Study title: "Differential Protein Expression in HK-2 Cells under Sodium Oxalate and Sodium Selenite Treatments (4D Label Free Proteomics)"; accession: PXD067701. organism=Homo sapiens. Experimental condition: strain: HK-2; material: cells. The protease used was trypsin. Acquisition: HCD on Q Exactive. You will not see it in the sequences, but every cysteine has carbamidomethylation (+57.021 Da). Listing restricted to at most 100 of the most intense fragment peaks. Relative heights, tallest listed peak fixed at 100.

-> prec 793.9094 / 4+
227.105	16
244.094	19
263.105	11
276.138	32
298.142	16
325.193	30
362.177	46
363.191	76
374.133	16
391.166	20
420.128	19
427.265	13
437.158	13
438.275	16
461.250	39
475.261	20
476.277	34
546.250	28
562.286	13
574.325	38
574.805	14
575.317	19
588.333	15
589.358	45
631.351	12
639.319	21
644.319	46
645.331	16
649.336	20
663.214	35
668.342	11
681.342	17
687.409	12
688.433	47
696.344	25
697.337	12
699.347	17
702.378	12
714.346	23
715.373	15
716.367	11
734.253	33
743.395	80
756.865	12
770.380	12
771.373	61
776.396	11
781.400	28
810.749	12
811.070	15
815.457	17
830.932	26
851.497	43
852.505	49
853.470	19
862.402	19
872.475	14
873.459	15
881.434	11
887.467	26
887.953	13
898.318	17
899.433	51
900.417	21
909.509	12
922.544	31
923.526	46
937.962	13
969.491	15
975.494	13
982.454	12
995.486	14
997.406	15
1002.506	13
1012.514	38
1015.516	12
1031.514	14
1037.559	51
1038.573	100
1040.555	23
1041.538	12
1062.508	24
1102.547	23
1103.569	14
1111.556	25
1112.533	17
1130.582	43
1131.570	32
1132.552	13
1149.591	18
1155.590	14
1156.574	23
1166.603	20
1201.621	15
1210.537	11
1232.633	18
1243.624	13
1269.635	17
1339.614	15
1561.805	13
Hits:
1. NRFPEVPEAACQLVSLEGLSLYHNCLR, 99%
Modified residues: only the fixed ones | Chemical formula: C138H218N40O42S2 | Theoretical neutral mass: 3171.5594 Da | Mass error: +15.5 ppm | Bonds covered: 14 of 26 | Protein match: Leucine-rich repeat and calponin homology domain-containing protein 4 (LRCH4, O75427) | Location: 78-104 | Taxon: Homo sapiens | Residues whose order the peaks leave open: N1-E5, P7-E8, C11-Q12, S15-L16, G18-L19, N24-R27
Annotation:
internal-PEA 298.14
b6-H2O++ 363.19
y4+ 562.29
b5+ 644.32
y11++ 681.34
y5+ 699.35
b6+ 743.40
b13++ 756.87
y13++ 781.40
y21+++ 810.75
y14++ 830.93
y6+ 862.40
y15++ 887.47
b8+ 969.49
y7+ 975.49
y17++ 1031.51
y8+ 1062.51
y19++ 1102.55
b10+ 1111.56
y10+ 1232.63
y13+ 1561.81